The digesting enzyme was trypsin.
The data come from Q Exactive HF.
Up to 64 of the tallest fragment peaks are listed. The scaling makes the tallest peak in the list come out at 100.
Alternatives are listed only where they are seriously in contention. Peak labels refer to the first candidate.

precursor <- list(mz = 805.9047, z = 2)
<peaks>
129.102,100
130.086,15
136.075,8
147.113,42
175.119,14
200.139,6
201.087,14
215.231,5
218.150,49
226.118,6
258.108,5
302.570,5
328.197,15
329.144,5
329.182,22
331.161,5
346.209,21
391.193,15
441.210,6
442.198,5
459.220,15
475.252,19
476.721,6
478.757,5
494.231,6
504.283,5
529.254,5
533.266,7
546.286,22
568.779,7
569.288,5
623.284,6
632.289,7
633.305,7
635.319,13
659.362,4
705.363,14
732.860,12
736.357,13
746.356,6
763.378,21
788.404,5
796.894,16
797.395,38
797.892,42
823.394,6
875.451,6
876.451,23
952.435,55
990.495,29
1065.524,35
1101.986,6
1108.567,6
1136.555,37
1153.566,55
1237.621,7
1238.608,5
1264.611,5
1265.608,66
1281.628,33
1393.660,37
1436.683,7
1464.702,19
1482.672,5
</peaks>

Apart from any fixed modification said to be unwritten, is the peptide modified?
Modifications to report: none.

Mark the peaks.
m/z 147.113: y1
m/z 218.150: y2
m/z 346.209: y3
m/z 475.252: y4
m/z 546.286: y5
m/z 659.362: y6
m/z 788.404: y7
m/z 875.451: y8
m/z 494.231: b4
m/z 623.284: b5
m/z 736.357: b6
m/z 823.394: b7
m/z 952.435: b8
m/z 476.721: b8^2
m/z 1065.524: b9
m/z 533.266: b9^2
m/z 1136.555: b10
m/z 568.779: b10^2
m/z 1265.608: b11
m/z 633.305: b11^2
m/z 1393.660: b12
m/z 1464.702: b13
m/z 732.860: b13^2
m/z 129.102: y1-18
m/z 130.086: y1-17
m/z 200.139: y2-18
m/z 328.197: y3-18
m/z 329.182: y3-17
m/z 529.254: y5-17
m/z 1108.567: a10
m/z 796.894: p-18^2
m/z 797.395: p-17^2
m/z 201.087: AE internal
m/z 258.108: EQ internal
m/z 329.144: AEQ internal
m/z 136.075: Y immonium
m/z 797.892: p-17^2 M+1

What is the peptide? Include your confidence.
1. SSYRELSEIAEQAK, 99%

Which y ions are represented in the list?
y1, y2, y3, y4, y5, y6, y7 and y8.